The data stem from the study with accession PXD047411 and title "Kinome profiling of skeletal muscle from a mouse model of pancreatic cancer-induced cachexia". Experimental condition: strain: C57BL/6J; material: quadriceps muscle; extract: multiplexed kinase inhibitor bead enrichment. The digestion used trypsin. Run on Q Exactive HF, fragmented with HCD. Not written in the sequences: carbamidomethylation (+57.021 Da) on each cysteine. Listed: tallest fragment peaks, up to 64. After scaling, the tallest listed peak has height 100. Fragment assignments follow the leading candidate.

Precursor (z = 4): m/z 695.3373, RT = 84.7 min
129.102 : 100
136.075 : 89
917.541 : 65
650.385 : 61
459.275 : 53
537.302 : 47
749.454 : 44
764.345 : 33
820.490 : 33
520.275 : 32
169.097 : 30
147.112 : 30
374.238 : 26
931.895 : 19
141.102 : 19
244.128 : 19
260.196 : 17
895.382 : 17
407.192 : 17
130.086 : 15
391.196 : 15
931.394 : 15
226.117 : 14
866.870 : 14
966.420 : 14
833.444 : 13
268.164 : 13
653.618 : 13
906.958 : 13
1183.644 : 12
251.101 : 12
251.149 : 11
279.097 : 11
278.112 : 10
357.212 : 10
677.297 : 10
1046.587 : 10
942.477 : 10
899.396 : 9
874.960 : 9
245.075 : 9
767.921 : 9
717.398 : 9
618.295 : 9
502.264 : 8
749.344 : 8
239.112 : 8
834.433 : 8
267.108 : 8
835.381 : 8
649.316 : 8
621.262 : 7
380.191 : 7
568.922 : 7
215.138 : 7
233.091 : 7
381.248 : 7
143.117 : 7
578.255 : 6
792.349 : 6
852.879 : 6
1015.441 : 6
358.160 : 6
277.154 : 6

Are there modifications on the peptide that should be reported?
Yes. Modification(s): oxidation on M9.

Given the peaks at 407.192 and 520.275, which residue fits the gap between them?
Between the peaks lies a gap of 113.083, matching leucine or isoleucine (L/I), for which the residue mass is 113.084.

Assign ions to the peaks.
ion	m/z
y1	147.112
y2	260.196
y3	374.238
y4	537.302
y5	650.385
y6	749.454
y7	820.490
y8	917.541
y8^2	459.275
y9	1046.587
y10	1183.644
y12^2	717.398
y13^2	767.921
y14^2	833.444
y15^2	906.958
y16^2	942.477
b2	279.097
b3	407.192
b4	520.275
b5	649.316
b6	764.345
b7	895.382
b8	966.420
b14^2	866.870
b14^3	578.255
b15^2	931.394
b15^3	621.262
b16^3	653.618
b17^2	1015.441
b17^3	677.297
y1-H2O	129.102
y1-NH3	130.086
y3-NH3	357.212
y15-CH4SO^2	874.960
b4-H2O	502.264
a2	251.101
int PA-CO	141.102
int PA	169.097
int TH	239.112
int DK	244.128
int ED	245.075
int HL	251.149
int HE	267.108
int PAV	268.164
int LY	277.154
int YN	278.112
int IED	358.160
int LHE	380.191
int PAVL	381.248
int LYN	391.196
imm Y	136.075
b15^2 iso1	931.895

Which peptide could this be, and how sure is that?
YDKIEDMAM(ox)MTHLHEPAVLYNLK
P(correct): 85%
Other possibilities: YDKIEDMAMM(ox)THLHEPAVLYNLK - 15%
The doubt is over which residue is modified.

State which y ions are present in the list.
y1, y2, y3, y4, y5, y6, y7, y8, y9, y10, y12, y13, y14, y15 and y16.

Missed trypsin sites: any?
1 left uncut: after K3.

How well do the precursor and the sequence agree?
Expected m/z 695.3379; deviation -0.9 ppm.

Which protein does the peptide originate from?
Myosin-2 (Myh2, G3UW82), residues 85 to 107; number of other genes with the same peptide: 2.